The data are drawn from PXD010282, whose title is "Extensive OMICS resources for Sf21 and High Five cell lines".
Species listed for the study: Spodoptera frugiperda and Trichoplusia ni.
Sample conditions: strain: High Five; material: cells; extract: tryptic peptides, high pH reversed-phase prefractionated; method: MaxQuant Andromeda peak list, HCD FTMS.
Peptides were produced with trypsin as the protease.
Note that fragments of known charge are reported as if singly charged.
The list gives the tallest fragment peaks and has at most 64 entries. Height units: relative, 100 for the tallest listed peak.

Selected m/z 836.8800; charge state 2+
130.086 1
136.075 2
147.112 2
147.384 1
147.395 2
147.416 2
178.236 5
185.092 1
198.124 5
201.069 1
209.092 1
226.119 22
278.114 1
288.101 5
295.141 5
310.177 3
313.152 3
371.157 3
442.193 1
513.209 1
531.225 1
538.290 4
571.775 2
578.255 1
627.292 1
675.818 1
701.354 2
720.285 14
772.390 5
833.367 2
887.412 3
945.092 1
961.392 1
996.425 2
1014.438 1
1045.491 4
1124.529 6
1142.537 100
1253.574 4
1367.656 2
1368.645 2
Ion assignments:
| m/z | ion |
|---|---|
| 147.112 | y1+ |
| 310.177 | y2+ |
| 538.290 | y4+ |
| 701.354 | y5+ |
| 772.390 | y6+ |
| 887.412 | y7+ |
| 1045.491 | y9+ |
| 1142.537 | y10+ |
| 571.775 | y10++ |
| 1367.656 | y12+ |
| 531.225 | b5+ |
| 130.086 | y1-NH3+ |
| 1124.529 | y10-H2O+ |
| 1253.574 | y11-NH3+ |
| 627.292 | y11-NH3++ |
| 675.818 | y12-NH3++ |
| 201.069 | b2-H2O+ |
| 288.101 | b3-H2O+ |
| 513.209 | b5-H2O+ |
| 278.114 | a3+ |
| 185.092 | int SP |
| 198.124 | int PQ-CO |
| 226.119 | int PQ |
| 295.141 | int SPQ-H2O |
| 313.152 | int SPQ |
| 371.157 | int PGTD |
| 442.193 | int PGTDA |
| 136.075 | imm(Y) |
Peptide: MSSPQPGTDAYDLYK
Estimated confidence: near certain, 99%
Modified residues: none
Formula: C73H109N17O26S
Calculated mass: 1671.7450 Da
Precursor error: +0.2 ppm
Intensity explained: 85%
Backbone bonds with an ion: 9 of 14
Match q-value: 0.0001
Species: Trichoplusia ni
Order taken from the database: M1-S3, P4-Q5, G7-T8, D12-L13